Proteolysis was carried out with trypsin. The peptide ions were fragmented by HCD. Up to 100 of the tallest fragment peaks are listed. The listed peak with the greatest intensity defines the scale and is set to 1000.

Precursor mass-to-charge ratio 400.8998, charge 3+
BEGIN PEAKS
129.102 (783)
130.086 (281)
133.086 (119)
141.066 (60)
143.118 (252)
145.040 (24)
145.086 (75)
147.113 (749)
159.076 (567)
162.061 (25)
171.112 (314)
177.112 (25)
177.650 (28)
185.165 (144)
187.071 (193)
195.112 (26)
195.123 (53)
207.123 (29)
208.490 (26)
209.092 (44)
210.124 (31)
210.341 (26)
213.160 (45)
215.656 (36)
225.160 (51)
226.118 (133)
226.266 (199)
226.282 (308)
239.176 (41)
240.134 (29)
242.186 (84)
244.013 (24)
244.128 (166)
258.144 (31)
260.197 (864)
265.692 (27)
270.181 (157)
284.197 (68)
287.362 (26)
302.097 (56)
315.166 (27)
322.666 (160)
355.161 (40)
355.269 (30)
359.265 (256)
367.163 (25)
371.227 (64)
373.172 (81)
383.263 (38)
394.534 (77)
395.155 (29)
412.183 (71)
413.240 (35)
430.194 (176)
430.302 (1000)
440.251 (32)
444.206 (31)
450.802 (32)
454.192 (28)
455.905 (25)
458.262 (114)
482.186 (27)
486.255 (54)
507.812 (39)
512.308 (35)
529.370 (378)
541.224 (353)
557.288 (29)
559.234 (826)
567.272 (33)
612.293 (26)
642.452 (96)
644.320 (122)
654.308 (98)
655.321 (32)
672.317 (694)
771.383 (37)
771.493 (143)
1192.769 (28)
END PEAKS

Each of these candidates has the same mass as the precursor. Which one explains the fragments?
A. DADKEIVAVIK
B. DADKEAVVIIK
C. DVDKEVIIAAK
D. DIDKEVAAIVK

A, which is DADKEIVAVIK. Matched b and y ions by option: 15 for A, 9 for B, 1 for C and 5 for D.

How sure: 99%
Peaks accounted for: 430.302 [y4], 260.197 [y2], 559.234 [b5], 129.102 [y1-H2O], 147.113 [y1], 672.317 [b6], 159.076 [a2], 529.370 [y5], 541.224 [b5-H2O], 171.112 [VA internal], 130.086 [y1-NH3], 359.265 [y3], 143.118 [VA-CO internal], 187.071 [b2], 430.194 [b4], 244.128 [DK internal], 270.181 [VAV internal], 185.165 [IV-CO internal], 771.493 [y7], 644.320 [a6], 654.308 [b6-H2O], 642.452 [y6], 242.186 [y2-H2O], 373.172 [DKE internal], 412.183 [b4-H2O], 284.197 [IVA internal], 371.227 [KEI internal], 302.097 [b3], 486.255 [DKEI internal], 213.160 [IV internal], 355.161 [DKE-H2O internal], 507.812 [y9^2+], 383.263 [IVAV internal], 771.383 [b7], 215.656 [y4^2+], 413.240 [EIVA internal], 444.206 [ADKE internal], 258.144 [KE internal], 240.134 [KE-H2O internal], 315.166 [ADK internal]